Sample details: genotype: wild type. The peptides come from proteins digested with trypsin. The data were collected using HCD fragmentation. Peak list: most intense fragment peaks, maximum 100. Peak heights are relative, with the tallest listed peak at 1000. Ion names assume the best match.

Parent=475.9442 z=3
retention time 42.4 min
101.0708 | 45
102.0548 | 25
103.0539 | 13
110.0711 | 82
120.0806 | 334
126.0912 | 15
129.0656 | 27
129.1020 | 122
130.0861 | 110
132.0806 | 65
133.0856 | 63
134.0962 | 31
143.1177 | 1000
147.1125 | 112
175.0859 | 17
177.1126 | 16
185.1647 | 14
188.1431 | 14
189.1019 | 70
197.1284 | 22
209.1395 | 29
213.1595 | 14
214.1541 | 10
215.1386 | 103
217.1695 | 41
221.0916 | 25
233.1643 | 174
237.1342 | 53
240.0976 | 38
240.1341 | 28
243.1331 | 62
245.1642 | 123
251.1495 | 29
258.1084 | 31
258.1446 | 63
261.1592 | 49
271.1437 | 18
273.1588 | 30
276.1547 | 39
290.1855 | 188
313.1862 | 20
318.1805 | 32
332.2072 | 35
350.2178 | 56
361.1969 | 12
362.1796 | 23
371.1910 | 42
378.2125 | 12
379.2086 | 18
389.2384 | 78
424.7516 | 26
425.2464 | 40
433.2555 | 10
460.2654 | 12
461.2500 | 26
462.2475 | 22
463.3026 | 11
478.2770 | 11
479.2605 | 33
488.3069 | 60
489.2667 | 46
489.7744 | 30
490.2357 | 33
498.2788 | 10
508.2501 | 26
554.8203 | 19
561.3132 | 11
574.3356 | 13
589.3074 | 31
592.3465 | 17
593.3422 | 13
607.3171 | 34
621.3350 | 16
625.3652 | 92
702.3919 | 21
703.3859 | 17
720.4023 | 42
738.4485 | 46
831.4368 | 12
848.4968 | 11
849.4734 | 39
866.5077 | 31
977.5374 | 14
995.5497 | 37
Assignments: 147.1125 y1+ | 276.1547 y2+ | 389.2384 y3+ | 488.3069 y4+ | 625.3652 y5+ | 313.1862 y5++ | 738.4485 y6+ | 866.5077 y7+ | 995.5497 y8+ | 498.2788 y8++ | 554.8203 y9++ | 318.1805 b2+ | 129.1020 y1-H2O+ | 130.0861 y1-NH3+ | 258.1446 y2-H2O+ | 848.4968 y7-H2O+ | 849.4734 y7-NH3+ | 424.7516 y7-H2O++ | 425.2464 y7-NH3++ | 977.5374 y8-H2O+ | 143.1177 a1+ | 290.1855 a2+ | 185.1647 int VL-CO | 209.1395 int HV-CO | 213.1595 int VL | 215.1386 int LE-CO | 233.1643 int FL-CO | 237.1342 int HV | 240.0976 int EQ-H2O | 243.1331 int LE | 251.1495 int IH | 258.1084 int EQ | 261.1592 int FL | 350.2178 int IHV | 371.1910 int LEQ | 379.2086 int QIH | 463.3026 int IHVL | 478.2770 int QIHV | 479.2605 int HVLE | 508.2501 int EQIH | 101.0708 Q immonium | 102.0548 E immonium | 110.0711 H immonium | 120.0806 F immonium
Call: (+57.02)-LFLEQIHVLEK - 0.70
Observed mass: 1424.811 Da